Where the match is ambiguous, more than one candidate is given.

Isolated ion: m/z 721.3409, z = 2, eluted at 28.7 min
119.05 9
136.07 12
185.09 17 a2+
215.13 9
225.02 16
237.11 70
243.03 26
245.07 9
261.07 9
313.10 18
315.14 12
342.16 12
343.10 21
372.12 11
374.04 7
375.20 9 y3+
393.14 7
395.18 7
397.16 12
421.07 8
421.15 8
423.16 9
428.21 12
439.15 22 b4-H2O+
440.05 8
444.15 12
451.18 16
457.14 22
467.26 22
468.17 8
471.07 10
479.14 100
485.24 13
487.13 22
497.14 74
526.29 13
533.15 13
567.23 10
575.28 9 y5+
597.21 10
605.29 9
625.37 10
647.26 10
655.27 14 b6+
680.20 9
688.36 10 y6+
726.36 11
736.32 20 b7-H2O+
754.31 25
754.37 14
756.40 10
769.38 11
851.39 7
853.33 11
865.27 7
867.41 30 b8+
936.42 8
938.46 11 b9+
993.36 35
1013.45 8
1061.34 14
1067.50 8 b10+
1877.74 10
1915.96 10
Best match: DPEDPTVIAENEL
Confidence: high
Mods: none
Formula: C61H96N14O26
Precursor error: +3.6 ppm
Explained intensity: 15%
Bonds covered: 5 of 12
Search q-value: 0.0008
Source protein: Talin-1 (TLN1, Q9Y490)
Residues: 2297-2309
Organism: Homo sapiens
Precursor neutral mass: 1440.667 Da
Order not fixed by the main ion series: D1-T6, N11-L13

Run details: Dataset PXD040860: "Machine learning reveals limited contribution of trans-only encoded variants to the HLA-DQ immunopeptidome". The sample material stems from Homo sapiens. The sample: run type: fraction series; strain: IHW09031; material: HLA-homozygous B lymphoblastoid cells; medium: RPMI with 15% fetal bovine serum and sodium pyruvate; extract: HLA-DQ-bound peptides (SPVL3 antibody affinity eluate); fraction: RP-HPLC fraction 21. The spectra come from peptides that were not subjected to protease digestion. The spectra were recorded on TripleTOF 5600.